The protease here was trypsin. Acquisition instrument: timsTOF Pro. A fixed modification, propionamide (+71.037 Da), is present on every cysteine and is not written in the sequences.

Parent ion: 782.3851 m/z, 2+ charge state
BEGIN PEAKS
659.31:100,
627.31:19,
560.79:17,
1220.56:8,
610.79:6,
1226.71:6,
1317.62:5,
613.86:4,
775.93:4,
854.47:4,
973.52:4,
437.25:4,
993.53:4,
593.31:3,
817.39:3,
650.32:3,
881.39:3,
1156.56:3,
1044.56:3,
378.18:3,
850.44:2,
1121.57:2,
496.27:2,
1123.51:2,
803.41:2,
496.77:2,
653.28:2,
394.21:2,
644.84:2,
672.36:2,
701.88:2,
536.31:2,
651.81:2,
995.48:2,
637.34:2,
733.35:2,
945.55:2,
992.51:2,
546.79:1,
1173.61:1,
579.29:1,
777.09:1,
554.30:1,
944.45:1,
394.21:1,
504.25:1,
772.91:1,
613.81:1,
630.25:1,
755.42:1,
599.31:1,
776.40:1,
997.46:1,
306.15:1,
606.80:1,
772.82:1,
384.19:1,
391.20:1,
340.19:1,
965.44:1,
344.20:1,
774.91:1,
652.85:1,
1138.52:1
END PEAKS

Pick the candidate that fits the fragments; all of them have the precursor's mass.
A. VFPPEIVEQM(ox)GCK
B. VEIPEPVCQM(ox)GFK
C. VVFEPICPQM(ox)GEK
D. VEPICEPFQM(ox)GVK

VFPPEIVEQM(ox)GCK (A). Matched b and y ions stand at 9 for A, 0 for B, 0 for C and 0 for D.

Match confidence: 99%
Explained peaks:
- b3, 344.20
- y3, 378.18
- int. PPEIV, 536.31
- y10 2+, 610.79
- y11-CH4SO 2+, 627.31
- y11-H2O 2+, 650.32
- y5, 653.28
- y11 2+, 659.31
- y7-CH4SO, 817.39
- y7, 881.39
- y9, 1123.51
- y10-CH4SO, 1156.56
- y10, 1220.56
- y11, 1317.62